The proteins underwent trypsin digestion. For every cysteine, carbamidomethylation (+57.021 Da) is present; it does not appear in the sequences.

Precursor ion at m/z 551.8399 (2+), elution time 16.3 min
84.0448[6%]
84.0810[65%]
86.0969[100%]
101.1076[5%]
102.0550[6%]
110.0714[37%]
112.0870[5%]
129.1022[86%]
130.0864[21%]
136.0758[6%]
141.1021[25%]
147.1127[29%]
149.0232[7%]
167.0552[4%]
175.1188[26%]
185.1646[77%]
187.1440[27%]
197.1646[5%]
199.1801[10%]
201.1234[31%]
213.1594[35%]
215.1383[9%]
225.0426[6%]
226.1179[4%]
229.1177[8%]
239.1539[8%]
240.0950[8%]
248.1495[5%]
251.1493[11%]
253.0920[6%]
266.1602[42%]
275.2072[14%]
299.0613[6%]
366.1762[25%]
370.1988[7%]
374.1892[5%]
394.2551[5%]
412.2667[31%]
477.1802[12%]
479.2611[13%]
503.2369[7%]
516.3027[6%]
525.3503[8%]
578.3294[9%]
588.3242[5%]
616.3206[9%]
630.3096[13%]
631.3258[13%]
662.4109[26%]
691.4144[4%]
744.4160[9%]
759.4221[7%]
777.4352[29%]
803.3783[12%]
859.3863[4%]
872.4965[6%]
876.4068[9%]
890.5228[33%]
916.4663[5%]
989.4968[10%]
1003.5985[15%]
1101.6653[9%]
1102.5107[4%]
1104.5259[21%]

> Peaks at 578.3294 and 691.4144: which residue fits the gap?
The distance between the peaks is 113.0850, which fits the residue mass of leucine or isoleucine (L/I), 113.0841.

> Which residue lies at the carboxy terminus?
Lysine (K).

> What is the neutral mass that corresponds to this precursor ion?
The neutral mass is 1101.665 Da, from (m/z − 1.00728) × 2.

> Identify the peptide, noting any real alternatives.
  VLIDHIHKK 99%

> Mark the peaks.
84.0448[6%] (unassigned)
84.0810[65%] (imm K-NH3)
86.0969[100%] (imm L/I)
101.1076[5%] (imm K)
102.0550[6%] (unassigned)
110.0714[37%] (imm H)
112.0870[5%] (unassigned)
129.1022[86%] (y1-H2O)
130.0864[21%] (y1-NH3)
136.0758[6%] (unassigned)
141.1021[25%] (unassigned)
147.1127[29%] (y1)
149.0232[7%] (unassigned)
167.0552[4%] (unassigned)
175.1188[26%] (unassigned)
185.1646[77%] (a2)
187.1440[27%] (unassigned)
197.1646[5%] (unassigned)
199.1801[10%] (unassigned)
201.1234[31%] (int(ID-CO))
213.1594[35%] (b2)
215.1383[9%] (unassigned)
225.0426[6%] (unassigned)
226.1179[4%] (unassigned)
229.1177[8%] (int(ID))
239.1539[8%] (unassigned)
240.0950[8%] (unassigned)
248.1495[5%] (unassigned)
251.1493[11%] (int(HI))
253.0920[6%] (int(DH))
266.1602[42%] (int(HK))
275.2072[14%] (y2)
299.0613[6%] (unassigned)
366.1762[25%] (int(IDH))
370.1988[7%] (unassigned)
374.1892[5%] (unassigned)
394.2551[5%] (y3-H2O)
412.2667[31%] (y3)
477.1802[12%] (unassigned)
479.2611[13%] (int(LIDH))
503.2369[7%] (int(DHIH))
516.3027[6%] (int(HIHK))
525.3503[8%] (y4)
578.3294[9%] (b5)
588.3242[5%] (unassigned)
616.3206[9%] (unassigned)
630.3096[13%] (unassigned)
631.3258[13%] (unassigned)
662.4109[26%] (y5)
691.4144[4%] (b6)
744.4160[9%] (unassigned)
759.4221[7%] (y6-H2O)
777.4352[29%] (y6)
803.3783[12%] (unassigned)
859.3863[4%] (unassigned)
872.4965[6%] (unassigned)
876.4068[9%] (unassigned)
890.5228[33%] (y7)
916.4663[5%] (unassigned)
989.4968[10%] (unassigned)
1003.5985[15%] (y8)
1101.6653[9%] (unassigned)
1102.5107[4%] (unassigned)
1104.5259[21%] (unassigned)

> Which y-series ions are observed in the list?
y1, y2, y3, y4, y5, y6, y7 and y8.

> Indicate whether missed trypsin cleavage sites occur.
missed=1; after K8.